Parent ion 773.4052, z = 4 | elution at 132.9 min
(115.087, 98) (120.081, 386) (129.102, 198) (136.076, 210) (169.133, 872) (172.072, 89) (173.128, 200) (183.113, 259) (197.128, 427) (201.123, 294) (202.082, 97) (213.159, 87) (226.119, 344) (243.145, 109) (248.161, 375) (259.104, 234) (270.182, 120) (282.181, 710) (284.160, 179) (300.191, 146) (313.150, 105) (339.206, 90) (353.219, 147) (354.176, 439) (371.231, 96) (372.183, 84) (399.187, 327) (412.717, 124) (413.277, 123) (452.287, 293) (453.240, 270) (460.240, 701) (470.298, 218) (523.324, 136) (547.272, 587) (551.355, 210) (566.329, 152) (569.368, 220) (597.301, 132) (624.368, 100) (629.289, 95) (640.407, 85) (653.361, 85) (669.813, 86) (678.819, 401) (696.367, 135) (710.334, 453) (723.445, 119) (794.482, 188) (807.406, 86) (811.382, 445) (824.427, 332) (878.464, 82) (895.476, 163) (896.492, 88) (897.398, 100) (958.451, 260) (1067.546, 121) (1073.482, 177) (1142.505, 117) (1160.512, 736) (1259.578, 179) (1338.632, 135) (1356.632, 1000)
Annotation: {"248.161": "y2", "460.240": "y4", "547.272": "y5", "710.334": "y6", "811.382": "y7", "958.451": "y8", "1073.482": "y9", "1160.512": "y10", "1259.578": "y11", "1356.632": "y12", "678.819": "y12++", "201.123": "b2", "300.191": "b3", "413.277": "b4", "470.298": "b5", "569.368": "b6", "640.407": "b7", "129.102": "y1-H2O", "1142.505": "y10-H2O", "1338.632": "y12-H2O", "669.813": "y12-H2O++", "183.113": "b2-H2O", "282.181": "b3-H2O", "452.287": "b5-H2O", "551.355": "b6-H2O", "723.445": "b8-H2O", "794.482": "b9-H2O", "173.128": "a2", "169.133": "VP-CO internal", "172.072": "NG internal", "197.128": "VP internal", "202.082": "SN internal", "213.159": "VL internal", "226.119": "PQ internal", "259.104": "SNG internal", "270.182": "VLG internal", "284.160": "PVS internal", "353.219": "GVPV internal", "354.176": "PQQ internal", "371.231": "TVLG internal", "399.187": "PVSN[Deamidated] internal", "566.329": "PQQVL internal", "653.361": "PQQVLS internal", "120.081": "immonium F", "136.076": "immonium Y"}
Proposed peptides:
* VTVLGVATAPQQVLSNGVPVSN[Deamidated]FTYSPDTK (99%)
PTMs: deamidation on N22; Formula: C138H220N34O46; Calculated monoisotopic mass: 3089.5921 Da; Bonds covered: 16 of 29; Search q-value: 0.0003; Protein: Lysosomal alpha-glucosidase (GAA, P10253); Measured neutral mass: 3089.592 Da; Order taken from the database: V1-T2, T8-V18, P27-D28, T29-K30

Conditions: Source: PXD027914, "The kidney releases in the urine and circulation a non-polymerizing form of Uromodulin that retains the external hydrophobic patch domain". The sample comes from Homo sapiens. The sample: material: urine; method: Orbitrap Exploris 480, FAIMS 3 compensation voltages, 180 min gradient. The protease used was trypsin. The fragmentation method was HCD.